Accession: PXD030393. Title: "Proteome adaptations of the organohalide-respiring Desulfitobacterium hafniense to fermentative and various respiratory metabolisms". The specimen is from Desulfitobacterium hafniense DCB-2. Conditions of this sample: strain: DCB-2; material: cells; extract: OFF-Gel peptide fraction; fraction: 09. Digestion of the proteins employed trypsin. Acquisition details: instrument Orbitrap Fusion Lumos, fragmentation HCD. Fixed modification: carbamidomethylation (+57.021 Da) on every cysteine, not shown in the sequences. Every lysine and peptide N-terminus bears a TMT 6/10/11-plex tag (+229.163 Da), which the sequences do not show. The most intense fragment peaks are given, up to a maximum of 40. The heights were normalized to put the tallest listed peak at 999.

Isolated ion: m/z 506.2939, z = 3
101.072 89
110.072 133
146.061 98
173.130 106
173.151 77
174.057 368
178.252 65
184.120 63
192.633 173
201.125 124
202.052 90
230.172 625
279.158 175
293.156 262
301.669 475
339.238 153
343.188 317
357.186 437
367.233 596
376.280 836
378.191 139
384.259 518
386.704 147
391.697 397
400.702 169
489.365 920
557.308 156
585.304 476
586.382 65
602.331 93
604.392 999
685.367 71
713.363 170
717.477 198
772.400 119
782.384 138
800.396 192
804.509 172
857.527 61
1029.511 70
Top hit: HW(+31.99)QSLDLK, fairly high
Bonds covered: 7 of 7
Protein match: pyridoxal kinase (Dhaf_2653, B8FW67)
Location: 68-75
Taxon: Desulfitobacterium hafniense
Neutral mass: 1515.860 Da
Residues whose order the peaks leave open: none
Peak assignments: 101.07 [Q immonium], 110.07 [H immonium], 173.13 [SL-CO internal], 184.12 [b1^2+], 201.13 [SL internal], 230.17 [whole tag], 293.16 [b2^2+], 339.24 [a1], 357.19 [b3^2+], 367.23 [b1], 376.28 [y1], 391.70 [b4-H2O^2+], 400.70 [b4^2+], 489.37 [y2], 557.31 [a2], 585.30 [b2], 586.38 [y3-H2O], 604.39 [y3], 685.37 [a3], 713.36 [b3], 717.48 [y4], 772.40 [a4], 782.38 [b4-H2O], 800.40 [b4], 804.51 [y5]